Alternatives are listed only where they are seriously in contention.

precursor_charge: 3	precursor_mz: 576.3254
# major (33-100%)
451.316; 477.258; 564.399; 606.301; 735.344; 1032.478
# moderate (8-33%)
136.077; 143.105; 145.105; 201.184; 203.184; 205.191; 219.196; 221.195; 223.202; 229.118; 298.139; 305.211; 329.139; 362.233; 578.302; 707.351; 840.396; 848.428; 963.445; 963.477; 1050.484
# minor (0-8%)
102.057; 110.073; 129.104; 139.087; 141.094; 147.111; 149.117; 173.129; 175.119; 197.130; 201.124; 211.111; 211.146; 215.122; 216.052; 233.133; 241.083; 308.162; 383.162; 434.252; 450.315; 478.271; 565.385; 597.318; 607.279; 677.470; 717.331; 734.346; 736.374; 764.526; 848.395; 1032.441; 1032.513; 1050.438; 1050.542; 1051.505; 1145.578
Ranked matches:
  (+304.21)-GDEELDSLIK(+304.21) | 0.99
Elemental formula: C61[13C]14H127N17[15N]2O26; Theoretical neutral mass: 1725.9610 Da; Mass error: -3.8 ppm; Matched intensity: 61%; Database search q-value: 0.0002; Protein match: Histone H2A (H2AZ2, A0ABI7Y3M9); Residues: 184-193; Taxon: Felis catus
Peak identities:
  451.32 y1
  564.40 y2
  362.23 b1
  477.26 b2
  606.30 b3
  735.34 b4
  848.43 b5
  963.45 b6
  1050.48 b7
  717.33 b4-H2O
  1032.48 b7-H2O
  578.30 a3
  707.35 a4
  173.13 int(SL-CO)
  201.12 int(SL)
  229.12 int(LD)
  305.21 whole tag

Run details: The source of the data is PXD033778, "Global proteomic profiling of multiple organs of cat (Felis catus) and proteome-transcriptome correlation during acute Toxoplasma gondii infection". Origin (species): Felis catus. The sample: time: 7 days post-infection. Digestion was done with trypsin. The instrument was TripleTOF 5600.